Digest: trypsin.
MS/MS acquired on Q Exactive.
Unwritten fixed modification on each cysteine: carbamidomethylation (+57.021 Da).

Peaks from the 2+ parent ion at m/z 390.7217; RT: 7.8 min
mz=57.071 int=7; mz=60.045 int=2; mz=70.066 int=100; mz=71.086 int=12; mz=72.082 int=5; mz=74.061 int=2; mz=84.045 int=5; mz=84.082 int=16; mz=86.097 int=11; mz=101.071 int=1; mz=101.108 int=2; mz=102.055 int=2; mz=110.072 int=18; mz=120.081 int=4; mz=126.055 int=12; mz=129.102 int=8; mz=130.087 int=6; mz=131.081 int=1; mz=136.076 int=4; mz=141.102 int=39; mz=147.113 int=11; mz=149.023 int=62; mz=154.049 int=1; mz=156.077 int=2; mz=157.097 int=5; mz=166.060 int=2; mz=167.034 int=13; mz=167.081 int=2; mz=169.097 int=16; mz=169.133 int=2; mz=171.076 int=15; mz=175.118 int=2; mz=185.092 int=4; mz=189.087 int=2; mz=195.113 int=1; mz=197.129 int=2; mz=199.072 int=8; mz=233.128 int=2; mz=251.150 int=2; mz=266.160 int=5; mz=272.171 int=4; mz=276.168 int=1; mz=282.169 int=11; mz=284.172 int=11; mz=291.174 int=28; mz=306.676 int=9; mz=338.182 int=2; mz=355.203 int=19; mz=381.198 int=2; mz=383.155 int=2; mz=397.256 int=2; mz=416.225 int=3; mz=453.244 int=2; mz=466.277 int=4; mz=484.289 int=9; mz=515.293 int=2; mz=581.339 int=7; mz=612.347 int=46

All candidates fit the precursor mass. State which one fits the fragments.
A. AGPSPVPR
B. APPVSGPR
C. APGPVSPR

(B)

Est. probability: 0.99
Matched peaks: 175.118 y1, 272.171 y2, 416.225 y4, 515.293 y5, 612.347 y6, 306.676 y6^2, 355.203 y7^2, 169.097 b2, 141.102 a2, 169.133 int. PV-CO, 195.113 int. PP, 197.129 int. PV, 60.045 imm S, 70.066 imm P, 72.082 imm V